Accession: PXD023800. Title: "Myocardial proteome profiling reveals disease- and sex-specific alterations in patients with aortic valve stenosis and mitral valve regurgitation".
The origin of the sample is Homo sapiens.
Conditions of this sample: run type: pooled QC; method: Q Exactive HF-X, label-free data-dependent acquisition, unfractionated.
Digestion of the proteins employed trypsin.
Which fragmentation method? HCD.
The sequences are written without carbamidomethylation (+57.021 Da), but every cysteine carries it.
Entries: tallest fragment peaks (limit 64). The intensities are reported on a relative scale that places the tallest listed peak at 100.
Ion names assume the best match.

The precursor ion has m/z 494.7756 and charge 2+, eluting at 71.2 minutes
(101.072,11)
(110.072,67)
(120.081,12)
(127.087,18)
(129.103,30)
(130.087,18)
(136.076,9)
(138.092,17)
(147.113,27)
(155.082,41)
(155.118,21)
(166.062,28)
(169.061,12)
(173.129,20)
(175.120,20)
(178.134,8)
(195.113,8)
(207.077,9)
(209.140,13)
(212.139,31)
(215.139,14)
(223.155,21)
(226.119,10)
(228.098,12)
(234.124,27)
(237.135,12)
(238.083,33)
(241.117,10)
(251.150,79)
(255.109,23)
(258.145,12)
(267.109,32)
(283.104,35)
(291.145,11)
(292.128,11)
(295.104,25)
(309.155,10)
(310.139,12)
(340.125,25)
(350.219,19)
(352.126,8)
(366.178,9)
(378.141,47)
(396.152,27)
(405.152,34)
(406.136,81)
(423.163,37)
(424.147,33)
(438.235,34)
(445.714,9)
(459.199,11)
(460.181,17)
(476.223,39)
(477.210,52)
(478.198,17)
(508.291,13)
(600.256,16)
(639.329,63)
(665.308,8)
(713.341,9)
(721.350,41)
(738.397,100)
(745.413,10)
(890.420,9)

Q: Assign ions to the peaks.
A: {"175.120": "y1", "508.291": "y4", "639.329": "y5", "738.397": "y6", "438.235": "y7^2", "251.150": "b2", "350.219": "b3", "223.155": "a2", "110.072": "immonium H", "136.076": "immonium Y"}

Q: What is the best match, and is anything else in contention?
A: LHVMYIGR (99%)

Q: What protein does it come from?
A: Titin (TTN, Q8WZ42), residues 31575 to 31582.